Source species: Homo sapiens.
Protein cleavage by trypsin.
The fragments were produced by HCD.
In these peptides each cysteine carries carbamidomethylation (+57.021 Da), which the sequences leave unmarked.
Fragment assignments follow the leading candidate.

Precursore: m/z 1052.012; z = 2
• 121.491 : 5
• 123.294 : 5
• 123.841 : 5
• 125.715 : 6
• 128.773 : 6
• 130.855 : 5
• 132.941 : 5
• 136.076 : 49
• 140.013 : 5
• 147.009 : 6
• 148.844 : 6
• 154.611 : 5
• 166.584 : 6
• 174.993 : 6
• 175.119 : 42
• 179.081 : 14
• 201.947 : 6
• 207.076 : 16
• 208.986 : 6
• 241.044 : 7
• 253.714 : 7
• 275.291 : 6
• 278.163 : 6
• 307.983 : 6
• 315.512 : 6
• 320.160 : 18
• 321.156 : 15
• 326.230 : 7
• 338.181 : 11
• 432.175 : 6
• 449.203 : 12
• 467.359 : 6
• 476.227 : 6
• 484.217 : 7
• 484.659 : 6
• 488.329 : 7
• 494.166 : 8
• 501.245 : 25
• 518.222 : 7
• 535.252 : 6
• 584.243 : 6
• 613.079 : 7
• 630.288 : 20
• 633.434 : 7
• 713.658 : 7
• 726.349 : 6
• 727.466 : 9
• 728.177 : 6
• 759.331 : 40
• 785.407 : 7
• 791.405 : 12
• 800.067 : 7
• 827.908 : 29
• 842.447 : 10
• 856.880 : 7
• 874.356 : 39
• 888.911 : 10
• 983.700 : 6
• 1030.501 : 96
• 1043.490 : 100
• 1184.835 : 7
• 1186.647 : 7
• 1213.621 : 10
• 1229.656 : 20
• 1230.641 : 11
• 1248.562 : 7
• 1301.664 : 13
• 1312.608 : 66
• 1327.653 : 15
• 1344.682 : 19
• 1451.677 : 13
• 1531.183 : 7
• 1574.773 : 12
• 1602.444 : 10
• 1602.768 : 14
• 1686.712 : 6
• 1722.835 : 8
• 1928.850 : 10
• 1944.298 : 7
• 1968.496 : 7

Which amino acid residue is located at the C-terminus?
The residue is arginine (R).

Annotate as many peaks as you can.
y1 = 175.119, y2 = 338.181, y3 = 501.245, y4 = 630.288, y5 = 759.331, y6 = 874.356, y10 = 1312.608, y13++ = 827.908, b1 = 207.076, b2 = 320.160, b3 = 449.203, b6 = 791.405, b10 = 1229.656, b11 = 1344.682, b13 = 1602.768, y2-NH3 = 321.156, y3-NH3 = 484.217, y11-NH3 = 1451.677, y11-NH3++ = 726.349, b4-H2O = 518.222, b11-NH3 = 1327.653, a1 = 179.081, a13 = 1574.773, parent-NH3++ = 1043.490, imm. Y = 136.076

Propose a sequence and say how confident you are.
{"(carb)-YLESVRPLLDDEEYYR": 0.99}

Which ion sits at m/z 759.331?
It is y5 at m/z 759.331: the last 5 residues (EEYYR), charge 1+.

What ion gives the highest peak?
m/z: 1043.490 | Ion: parent-NH3++ | Description: the whole peptide after loss of ammonia